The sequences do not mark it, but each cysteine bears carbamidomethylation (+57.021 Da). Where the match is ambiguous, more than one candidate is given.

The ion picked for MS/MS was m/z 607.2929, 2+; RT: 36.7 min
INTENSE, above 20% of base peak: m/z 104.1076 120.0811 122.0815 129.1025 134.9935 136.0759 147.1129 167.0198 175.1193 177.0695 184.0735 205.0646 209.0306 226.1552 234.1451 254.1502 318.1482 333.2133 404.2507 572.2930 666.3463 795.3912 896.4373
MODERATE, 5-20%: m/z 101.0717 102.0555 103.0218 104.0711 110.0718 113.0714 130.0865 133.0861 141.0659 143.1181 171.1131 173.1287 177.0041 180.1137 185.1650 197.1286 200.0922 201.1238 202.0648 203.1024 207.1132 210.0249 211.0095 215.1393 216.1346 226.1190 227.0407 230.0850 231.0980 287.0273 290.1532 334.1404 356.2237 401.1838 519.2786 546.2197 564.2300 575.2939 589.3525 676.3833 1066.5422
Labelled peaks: 147.1129 = y1, 234.1451 = y2, 333.2133 = y3, 404.2507 = y4, 519.2786 = y5, 666.3463 = y6, 795.3912 = y7, 896.4373 = y8, 1066.5422 = y10, 205.0646 = b2, 318.1482 = b3, 129.1025 = y1-H2O, 130.0865 = y1-NH3, 216.1346 = y2-H2O, 141.0659 = b2-CH4SO, 254.1502 = b3-CH4SO, 401.1838 = b4-H2O, 177.0695 = a2, 290.1532 = a3, 575.2939 = parent-CH4SO^2, 143.1181 = int GL-CO, 171.1131 = int GL, 197.1286 = int LT-H2O, 203.1024 = int TE-CO, 215.1393 = int LT, 231.0980 = int TE, 334.1404 = int FDA, 102.0555 = imm. E, 120.0811 = imm. F
Peptide candidates:
* M(+15.99)GLTEFDAVSK: 0.99
Elemental formula: C52H84N12O19S; Mass error: +1.3 ppm; Neutral mass: 1212.571 Da

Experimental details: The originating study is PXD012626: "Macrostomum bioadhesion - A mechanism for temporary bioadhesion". Material from Macrostomum lignano was analysed. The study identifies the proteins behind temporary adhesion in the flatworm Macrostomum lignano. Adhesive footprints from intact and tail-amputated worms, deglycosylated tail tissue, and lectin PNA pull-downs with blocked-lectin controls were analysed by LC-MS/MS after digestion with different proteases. Experimental condition: strain: DV1. Digestion of the proteins employed trypsin. Fragment spectra were generated by HCD and measured on Q Exactive.